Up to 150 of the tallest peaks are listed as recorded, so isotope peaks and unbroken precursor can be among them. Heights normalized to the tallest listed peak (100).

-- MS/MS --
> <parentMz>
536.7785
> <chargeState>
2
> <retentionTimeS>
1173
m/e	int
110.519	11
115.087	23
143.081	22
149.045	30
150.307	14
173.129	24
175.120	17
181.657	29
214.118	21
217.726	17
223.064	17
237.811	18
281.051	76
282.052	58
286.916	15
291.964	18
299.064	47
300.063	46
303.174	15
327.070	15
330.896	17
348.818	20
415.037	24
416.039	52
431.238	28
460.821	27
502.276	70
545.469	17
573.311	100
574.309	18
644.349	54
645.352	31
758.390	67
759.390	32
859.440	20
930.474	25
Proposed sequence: AAATNAAAGAQR
Certainty: 0.99
Modified residues: none
Precursor mass error: +0.3 ppm
Intensity explained: 48%
Bonds covered: 9 of 11
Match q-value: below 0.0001
Order not fixed by the main ion series: G9-A10
Fragment matches: 573.311 -> y6 | 502.276 -> y5 | 758.390 -> y8 | 644.349 -> y7 | 759.390 -> y8 iso1 | 645.352 -> y7 iso1 | 431.238 -> y4 | 930.474 -> y10 | 115.087 -> a2 | 143.081 -> b2 | 214.118 -> b3 | 859.440 -> y9 | 574.309 -> y6 iso1 | 175.120 -> y1 | 303.174 -> y2

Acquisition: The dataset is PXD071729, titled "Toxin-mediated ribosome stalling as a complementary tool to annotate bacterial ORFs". Organism(s): Mycobacterium tuberculosis H37Rv. Digest: trypsin. The measurements were made on Orbitrap Eclipse.